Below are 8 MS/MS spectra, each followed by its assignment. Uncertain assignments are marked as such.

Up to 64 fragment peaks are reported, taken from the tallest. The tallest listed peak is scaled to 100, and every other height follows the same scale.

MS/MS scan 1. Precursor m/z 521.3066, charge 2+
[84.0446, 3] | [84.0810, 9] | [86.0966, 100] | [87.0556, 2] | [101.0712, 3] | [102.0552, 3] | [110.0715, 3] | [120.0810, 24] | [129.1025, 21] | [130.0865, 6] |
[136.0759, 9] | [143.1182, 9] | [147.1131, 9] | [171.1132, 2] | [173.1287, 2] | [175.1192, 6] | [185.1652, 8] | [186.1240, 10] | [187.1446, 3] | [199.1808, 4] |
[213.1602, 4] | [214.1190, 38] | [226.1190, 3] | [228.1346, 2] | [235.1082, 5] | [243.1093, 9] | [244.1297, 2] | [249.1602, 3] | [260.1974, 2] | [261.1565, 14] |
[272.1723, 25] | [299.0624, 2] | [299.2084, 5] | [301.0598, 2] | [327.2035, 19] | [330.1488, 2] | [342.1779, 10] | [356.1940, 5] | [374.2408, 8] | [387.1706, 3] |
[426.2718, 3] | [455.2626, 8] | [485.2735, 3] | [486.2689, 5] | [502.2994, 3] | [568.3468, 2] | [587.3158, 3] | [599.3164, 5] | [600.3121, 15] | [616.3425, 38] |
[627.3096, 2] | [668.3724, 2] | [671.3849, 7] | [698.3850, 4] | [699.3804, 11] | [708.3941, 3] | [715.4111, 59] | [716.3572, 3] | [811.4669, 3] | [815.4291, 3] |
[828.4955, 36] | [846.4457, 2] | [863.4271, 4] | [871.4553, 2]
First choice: (ac)-GIIVNQINK with an M+1 precursor
Reliability: probable, 90%
Modifications: acetylation on the N-terminus
Formula: C46H81N13O14
Precursor neutral mass: 1040.599 Da (M+1 peak)
Peak labels: immonium Q-NH3 (84.0446), immonium K-NH3 (84.0810), immonium L/I (86.0966), immonium N (87.0556), immonium Q (101.0712), y(1)-H2O (129.1025), y(1)-NH3 (130.0865), y(1) (147.1131), internal IV-CO (185.1652), internal VN-CO (186.1240), internal IV (213.1602), internal VN (214.1190), internal IN (228.1346), internal NQ (243.1093), y(2)-NH3 (244.1297), y(2) (261.1565), internal IVN (327.2035), internal VNQ (342.1779), internal NQI (356.1940), y(3) (374.2408), internal IVNQ (455.2626), y(4)-NH3 (485.2735), y(4) (502.2994), y(5)-NH3 (599.3164), y(5)-NH3 M+1 (600.3121), y(5) (616.3425), y(6)-NH3 (698.3850), y(6)-NH3 M+1 (699.3804), y(6) (715.4111), y(7)-NH3 (811.4669), y(7) (828.4955)

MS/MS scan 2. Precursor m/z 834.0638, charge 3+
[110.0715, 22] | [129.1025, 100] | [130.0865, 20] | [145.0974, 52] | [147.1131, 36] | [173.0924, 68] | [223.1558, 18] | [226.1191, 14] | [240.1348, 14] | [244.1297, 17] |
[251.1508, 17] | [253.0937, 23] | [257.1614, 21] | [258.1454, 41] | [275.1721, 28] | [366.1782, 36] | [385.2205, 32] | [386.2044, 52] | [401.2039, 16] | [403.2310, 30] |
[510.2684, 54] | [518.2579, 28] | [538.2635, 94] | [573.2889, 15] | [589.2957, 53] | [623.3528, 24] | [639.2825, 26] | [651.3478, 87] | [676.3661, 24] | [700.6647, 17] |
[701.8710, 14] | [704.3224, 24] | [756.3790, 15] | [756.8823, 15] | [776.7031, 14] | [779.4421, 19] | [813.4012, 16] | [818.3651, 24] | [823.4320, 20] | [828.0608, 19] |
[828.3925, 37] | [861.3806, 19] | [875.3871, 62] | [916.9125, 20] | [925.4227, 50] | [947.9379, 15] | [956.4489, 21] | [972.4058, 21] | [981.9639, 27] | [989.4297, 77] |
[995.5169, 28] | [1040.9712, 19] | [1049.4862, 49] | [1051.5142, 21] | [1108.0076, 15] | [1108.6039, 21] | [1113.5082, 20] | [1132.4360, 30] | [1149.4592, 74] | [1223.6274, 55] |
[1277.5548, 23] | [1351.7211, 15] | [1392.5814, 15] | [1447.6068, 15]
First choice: TALDHIKSELDKC(cam)NGNDADQQK
Reliability: secure, 99%
Modifications: carbamidomethylation on C13
Formula: C101H166N32O40S
Precursor neutral mass: 2499.170 Da
Peak labels: immonium H (110.0715), y(1)-H2O (129.1025), y(1)-NH3 (130.0865), a(2) (145.0974), y(1) (147.1131), b(2) (173.0924), internal HI-CO (223.1558), internal DK (244.1297), internal HI (251.1508), internal DH (253.0937), y(2)-H2O (257.1614), y(2)-NH3 (258.1454), y(2) (275.1721), internal LDH (366.1782), y(3)-H2O (385.2205), y(3)-NH3 (386.2044), b(4) (401.2039), y(3) (403.2310), a(5) (510.2684), y(4) (518.2579), b(5) (538.2635), y(5) (589.2957), a(6) (623.3528), y(11)++ (639.2825), b(6) (651.3478), b(12)++ (676.3661), y(6) (704.3224), b(13)++ (756.3790), b(13)++ M+1 (756.8823), y(20)+++ (776.7031), b(7) (779.4421), b(14)++ (813.4012), y(7) (818.3651), parent-H2O+++ (828.0608), parent-NH3+++ (828.3925), y(15)++ (861.3806), y(8) (875.3871), y(16)-NH3++ (916.9125), y(16)++ (925.4227), b(17)-NH3++ (947.9379), b(17)++ (956.4489), y(9)-NH3 (972.4058), y(17)++ (981.9639), y(9) (989.4297), b(9) (995.5169), b(19)-NH3++ (1040.9712), b(19)++ (1049.4862), y(19)++ (1108.0076), b(10) (1108.6039), b(20)++ (1113.5082), y(10)-NH3 (1132.4360), y(10) (1149.4592), b(11) (1223.6274), y(11) (1277.5548), b(12) (1351.7211), y(12) (1392.5814)

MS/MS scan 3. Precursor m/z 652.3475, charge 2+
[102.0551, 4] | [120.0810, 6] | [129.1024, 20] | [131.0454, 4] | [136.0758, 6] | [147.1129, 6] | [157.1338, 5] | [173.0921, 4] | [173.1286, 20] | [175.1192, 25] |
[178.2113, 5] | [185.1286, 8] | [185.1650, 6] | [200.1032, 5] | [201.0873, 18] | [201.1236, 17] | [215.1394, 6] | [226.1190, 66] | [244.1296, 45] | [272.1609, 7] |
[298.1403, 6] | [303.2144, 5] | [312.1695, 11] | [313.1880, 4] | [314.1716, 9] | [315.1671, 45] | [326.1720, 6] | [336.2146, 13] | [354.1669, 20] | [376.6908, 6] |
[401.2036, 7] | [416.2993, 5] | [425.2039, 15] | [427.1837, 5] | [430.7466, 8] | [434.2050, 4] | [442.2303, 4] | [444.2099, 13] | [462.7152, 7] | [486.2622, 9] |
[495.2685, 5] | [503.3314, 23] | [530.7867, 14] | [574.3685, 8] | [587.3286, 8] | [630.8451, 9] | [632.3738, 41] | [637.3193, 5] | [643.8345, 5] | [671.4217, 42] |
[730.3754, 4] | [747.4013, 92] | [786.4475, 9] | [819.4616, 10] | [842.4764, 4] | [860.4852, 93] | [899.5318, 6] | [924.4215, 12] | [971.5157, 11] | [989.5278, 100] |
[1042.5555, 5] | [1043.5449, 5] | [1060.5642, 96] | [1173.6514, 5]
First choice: (ac)-SLAEIDESLKR with an M+1 precursor
Reliability: secure, 99%
Modifications: acetylation on the N-terminus
Formula: C55H95N15O21
Precursor neutral mass: 1302.680 Da (M+1 peak)
Peak labels: a(1) (102.0551), internal LA-CO (157.1338), internal AE-CO (173.0921), internal SL-CO (173.1286), y(1) (175.1192), internal LA (185.1286), internal AE (201.0873), internal SL (201.1236), a(2) (215.1394), y(2) (303.2144), b(3) (314.1716), y(3) (416.2993), b(4)-H2O (425.2039), y(7)++ (430.7466), y(8)-H2O++ (486.2622), y(8)++ (495.2685), y(4) (503.3314), y(9)++ (530.7867), y(10)++ (587.3286), y(5) (632.3738), y(6)-NH3 (730.3754), y(6) (747.4013), y(7)-H2O (842.4764), y(7) (860.4852), y(8)-H2O (971.5157), y(8) (989.5278), y(9)-H2O (1042.5555), y(9)-NH3 (1043.5449), y(9) (1060.5642), y(10) (1173.6514)

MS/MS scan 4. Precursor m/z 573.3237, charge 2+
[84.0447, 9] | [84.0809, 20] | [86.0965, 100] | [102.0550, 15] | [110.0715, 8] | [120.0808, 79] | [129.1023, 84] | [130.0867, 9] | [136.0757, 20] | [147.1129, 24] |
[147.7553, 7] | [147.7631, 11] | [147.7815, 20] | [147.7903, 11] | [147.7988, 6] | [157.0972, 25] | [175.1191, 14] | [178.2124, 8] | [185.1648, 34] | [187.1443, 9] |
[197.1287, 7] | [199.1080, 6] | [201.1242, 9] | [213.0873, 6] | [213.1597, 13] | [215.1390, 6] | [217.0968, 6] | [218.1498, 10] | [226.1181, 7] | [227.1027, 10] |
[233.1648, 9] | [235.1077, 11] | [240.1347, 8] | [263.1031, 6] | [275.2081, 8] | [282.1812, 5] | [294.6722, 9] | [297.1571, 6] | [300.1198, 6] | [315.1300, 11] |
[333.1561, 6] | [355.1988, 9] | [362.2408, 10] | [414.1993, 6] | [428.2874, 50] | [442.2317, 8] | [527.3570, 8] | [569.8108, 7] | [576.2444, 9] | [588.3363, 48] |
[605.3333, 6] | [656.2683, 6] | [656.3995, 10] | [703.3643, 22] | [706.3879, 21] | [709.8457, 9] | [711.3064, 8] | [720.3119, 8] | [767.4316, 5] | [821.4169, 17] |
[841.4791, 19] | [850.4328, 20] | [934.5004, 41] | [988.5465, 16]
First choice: (ac)-IFGQEVPIAK with an M+2 precursor
Reliability: probable, 90%
Modifications: acetylation on the N-terminus
Formula: C54H86N12O15
Precursor neutral mass: 1144.633 Da (M+2 peak)
Peak labels: immonium E-H2O (84.0447), immonium K-NH3 (84.0809), immonium L/I (86.0965), immonium E (102.0550), immonium F (120.0808), y(1)-H2O (129.1023), y(1)-NH3 (130.0867), y(1) (147.1129), y(2)-NH3 (201.1242), y(2) (218.1498), internal PIA (282.1812), internal GQE (315.1300), internal FGQ (333.1561), internal GQEV (414.1993), y(4) (428.2874), y(5) (527.3570), y(6) (656.3995), y(7)-NH3 (767.4316), y(8) (841.4791), y(9) (988.5465)

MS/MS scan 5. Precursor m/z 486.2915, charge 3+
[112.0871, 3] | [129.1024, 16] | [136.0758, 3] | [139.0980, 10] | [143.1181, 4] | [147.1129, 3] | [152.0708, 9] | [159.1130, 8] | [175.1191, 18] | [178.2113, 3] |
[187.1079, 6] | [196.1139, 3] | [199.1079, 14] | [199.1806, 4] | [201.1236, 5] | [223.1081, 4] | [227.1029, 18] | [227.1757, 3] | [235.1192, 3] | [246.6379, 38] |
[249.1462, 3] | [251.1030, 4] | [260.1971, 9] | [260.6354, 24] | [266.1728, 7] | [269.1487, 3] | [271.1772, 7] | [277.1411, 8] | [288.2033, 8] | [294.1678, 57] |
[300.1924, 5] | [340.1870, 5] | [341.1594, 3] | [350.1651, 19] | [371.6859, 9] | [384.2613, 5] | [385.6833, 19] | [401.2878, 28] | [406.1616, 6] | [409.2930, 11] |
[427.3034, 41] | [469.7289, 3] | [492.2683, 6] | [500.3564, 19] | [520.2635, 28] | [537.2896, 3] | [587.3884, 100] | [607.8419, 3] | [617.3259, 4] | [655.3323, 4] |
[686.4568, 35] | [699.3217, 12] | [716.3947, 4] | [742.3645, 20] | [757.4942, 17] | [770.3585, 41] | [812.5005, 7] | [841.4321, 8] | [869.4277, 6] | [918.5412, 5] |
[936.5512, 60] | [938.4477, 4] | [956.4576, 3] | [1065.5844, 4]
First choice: not identified
Precursor neutral mass: 1455.853 Da

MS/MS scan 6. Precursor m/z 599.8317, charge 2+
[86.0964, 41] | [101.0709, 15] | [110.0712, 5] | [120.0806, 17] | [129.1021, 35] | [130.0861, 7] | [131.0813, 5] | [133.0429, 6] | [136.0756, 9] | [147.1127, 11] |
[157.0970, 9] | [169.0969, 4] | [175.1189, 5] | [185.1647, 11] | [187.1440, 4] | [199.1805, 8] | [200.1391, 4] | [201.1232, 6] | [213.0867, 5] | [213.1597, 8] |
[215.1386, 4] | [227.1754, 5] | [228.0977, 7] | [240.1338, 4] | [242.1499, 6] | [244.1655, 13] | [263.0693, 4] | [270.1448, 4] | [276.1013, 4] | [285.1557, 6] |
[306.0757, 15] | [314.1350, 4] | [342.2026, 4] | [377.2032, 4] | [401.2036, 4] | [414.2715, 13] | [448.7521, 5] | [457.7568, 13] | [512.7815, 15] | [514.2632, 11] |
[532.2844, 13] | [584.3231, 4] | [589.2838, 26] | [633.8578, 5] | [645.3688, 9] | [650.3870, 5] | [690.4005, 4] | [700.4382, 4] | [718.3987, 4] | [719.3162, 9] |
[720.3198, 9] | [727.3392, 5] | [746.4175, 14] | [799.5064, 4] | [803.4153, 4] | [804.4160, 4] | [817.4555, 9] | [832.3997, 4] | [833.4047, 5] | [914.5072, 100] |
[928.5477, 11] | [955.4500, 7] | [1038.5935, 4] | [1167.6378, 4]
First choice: (ac)-IQPATLAQASR with an M+1 precursor
Reliability: probable, 85%
Modifications: acetylation on the N-terminus
Formula: C51H88N16O17
Precursor neutral mass: 1197.649 Da (M+1 peak)
Peak labels: immonium L/I (86.0964), immonium Q (101.0709), y(1) (175.1189), internal PAT (270.1448), y(9)-H2O++ (448.7521), y(9)++ (457.7568), y(10)-H2O++ (512.7815), y(5) (532.2844), y(6) (645.3688), y(7) (746.4175), y(8) (817.4555), y(9) (914.5072)

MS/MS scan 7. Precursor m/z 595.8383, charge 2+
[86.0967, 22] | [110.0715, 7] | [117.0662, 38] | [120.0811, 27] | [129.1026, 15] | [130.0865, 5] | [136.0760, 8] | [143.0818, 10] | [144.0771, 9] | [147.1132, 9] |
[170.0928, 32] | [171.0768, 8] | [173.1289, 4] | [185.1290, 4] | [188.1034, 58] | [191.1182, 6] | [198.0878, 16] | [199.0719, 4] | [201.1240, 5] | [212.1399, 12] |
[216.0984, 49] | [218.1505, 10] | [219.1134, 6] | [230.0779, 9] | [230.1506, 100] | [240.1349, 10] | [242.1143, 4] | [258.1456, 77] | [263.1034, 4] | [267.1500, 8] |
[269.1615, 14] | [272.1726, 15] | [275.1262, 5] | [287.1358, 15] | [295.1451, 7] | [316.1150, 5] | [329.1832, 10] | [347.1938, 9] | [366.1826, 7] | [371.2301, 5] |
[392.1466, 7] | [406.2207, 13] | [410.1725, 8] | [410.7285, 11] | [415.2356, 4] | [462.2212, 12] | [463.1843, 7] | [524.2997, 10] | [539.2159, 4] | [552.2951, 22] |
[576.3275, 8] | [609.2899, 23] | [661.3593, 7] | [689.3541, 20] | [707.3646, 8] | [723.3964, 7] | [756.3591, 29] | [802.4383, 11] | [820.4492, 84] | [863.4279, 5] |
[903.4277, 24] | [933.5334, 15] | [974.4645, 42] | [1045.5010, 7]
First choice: no reliable match
Precursor neutral mass: 1189.662 Da

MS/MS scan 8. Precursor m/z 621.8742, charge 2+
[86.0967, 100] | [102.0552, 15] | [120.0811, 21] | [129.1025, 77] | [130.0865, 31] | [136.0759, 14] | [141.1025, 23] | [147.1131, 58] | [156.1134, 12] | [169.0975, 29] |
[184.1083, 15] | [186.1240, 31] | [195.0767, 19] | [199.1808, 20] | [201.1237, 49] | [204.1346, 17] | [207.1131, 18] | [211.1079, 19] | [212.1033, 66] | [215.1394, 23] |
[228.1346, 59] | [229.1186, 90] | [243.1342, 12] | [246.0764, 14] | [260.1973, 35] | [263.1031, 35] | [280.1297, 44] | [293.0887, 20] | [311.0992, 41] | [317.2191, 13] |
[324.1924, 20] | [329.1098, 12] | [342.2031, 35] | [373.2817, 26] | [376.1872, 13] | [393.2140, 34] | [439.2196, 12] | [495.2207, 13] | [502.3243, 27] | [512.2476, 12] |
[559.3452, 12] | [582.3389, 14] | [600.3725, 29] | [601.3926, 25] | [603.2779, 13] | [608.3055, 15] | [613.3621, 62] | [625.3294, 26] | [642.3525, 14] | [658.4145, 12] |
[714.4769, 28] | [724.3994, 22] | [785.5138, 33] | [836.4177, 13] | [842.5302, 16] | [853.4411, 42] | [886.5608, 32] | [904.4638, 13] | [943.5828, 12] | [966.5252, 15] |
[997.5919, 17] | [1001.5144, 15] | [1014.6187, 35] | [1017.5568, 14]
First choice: KGEVVNIELIK with an M+1 precursor
Reliability: uncertain, 60%
Other possibilities: KGEVVN(deam)IELIK (outside chance, 30%)
A deamidated peptide is hard to tell from a heavier isotope of the unmodified one.
Precursor neutral mass: 1241.734 Da (M+1 peak)
Peak labels for the leading candidate: immonium L/I (86.0967), immonium E (102.0552), y(1)-H2O (129.1025), y(1)-NH3 (130.0865), y(1) (147.1131), b(2)-NH3 (169.0975), b(2) (186.1240), y(2) (260.1973), y(3) (373.2817), y(4) (502.3243)

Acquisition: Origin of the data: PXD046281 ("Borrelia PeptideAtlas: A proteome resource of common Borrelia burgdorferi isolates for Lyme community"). Organism of origin: Borreliella burgdorferi.